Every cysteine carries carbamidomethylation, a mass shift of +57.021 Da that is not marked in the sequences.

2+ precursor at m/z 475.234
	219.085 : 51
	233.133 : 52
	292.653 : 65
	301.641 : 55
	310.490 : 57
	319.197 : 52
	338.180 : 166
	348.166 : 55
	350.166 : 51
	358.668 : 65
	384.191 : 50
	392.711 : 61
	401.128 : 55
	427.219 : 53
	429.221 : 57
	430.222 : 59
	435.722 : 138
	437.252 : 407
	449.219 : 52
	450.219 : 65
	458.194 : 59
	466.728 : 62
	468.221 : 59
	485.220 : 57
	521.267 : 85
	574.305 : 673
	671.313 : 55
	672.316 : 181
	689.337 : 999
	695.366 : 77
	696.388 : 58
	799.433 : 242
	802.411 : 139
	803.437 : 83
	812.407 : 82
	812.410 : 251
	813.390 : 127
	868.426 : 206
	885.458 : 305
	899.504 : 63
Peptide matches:
  M(ox)IDHVYR (prob. 99%)
PTMs: oxidation on M1 | Molecular formula: C41H64N12O12S | Theoretical neutral mass: 948.4487 Da | Matched intensity: 49% | Observed mass: 948.453 Da
Ions assigned: 233.133 a2, 338.180 y2, 392.711 y6-H2O^2, 437.252 y3, 574.305 y4, 671.313 y5-H2O, 672.316 y5-NH3, 689.337 y5, 802.411 y6

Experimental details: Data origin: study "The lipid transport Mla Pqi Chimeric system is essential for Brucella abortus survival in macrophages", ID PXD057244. The sample originates from Brucella abortus. Experimental condition: material: cell lysate; extract: Strep-tag affinity pull-down of MpcA (MagStrep XT beads). Digestion of the proteins employed trypsin. Run on timsTOF Pro.